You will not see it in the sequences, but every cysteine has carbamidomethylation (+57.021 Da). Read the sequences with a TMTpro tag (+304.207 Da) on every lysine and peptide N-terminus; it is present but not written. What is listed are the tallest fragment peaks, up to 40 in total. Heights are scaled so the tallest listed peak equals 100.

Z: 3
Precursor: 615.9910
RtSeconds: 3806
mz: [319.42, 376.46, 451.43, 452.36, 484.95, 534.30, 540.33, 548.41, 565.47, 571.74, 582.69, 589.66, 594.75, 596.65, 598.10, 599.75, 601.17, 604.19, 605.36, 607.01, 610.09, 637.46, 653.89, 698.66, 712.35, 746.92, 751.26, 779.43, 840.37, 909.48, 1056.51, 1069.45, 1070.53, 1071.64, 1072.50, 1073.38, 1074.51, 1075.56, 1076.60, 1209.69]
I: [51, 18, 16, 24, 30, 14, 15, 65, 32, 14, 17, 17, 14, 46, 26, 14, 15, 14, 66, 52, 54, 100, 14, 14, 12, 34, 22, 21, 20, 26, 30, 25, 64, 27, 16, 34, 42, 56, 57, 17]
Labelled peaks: 540.33: y5, 637.46: y6 +P, 319.42: y6^2+, 376.46: y7^2+ +N, 909.48: b6, 548.41: b7^2+ +W, 1209.69: b8 +N, 605.36: b8^2+, 653.89: b9^2+ +P, 779.43: b12^2+ +PPG, 751.26: y7 or b11^2+, 610.09: precursor-H2O^3+
Best candidate: VLTM(ox)SGWNPPPGNR
Estimated probability: 90%
PTMs: oxidation on M4; Molecular formula: C75[13C]7H129N21[15N]2O23S; Calculated mass: 1844.9528 Da; Precursor mass error: -0.9 ppm; Matched intensity: 38%; Bond coverage: 5 of 13; From protein: Clustered mitochondria protein homolog (CLUH, O75153); Residues: 217-230; Neutral mass: 1844.951 Da

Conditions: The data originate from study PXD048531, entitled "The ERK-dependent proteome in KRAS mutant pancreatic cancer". Species sampled: Homo sapiens. Protease for the digest: trypsin. Fragmentation by CID; spectra measured on Orbitrap Fusion Lumos. Fragment m/z values are accurate only to about 0.5.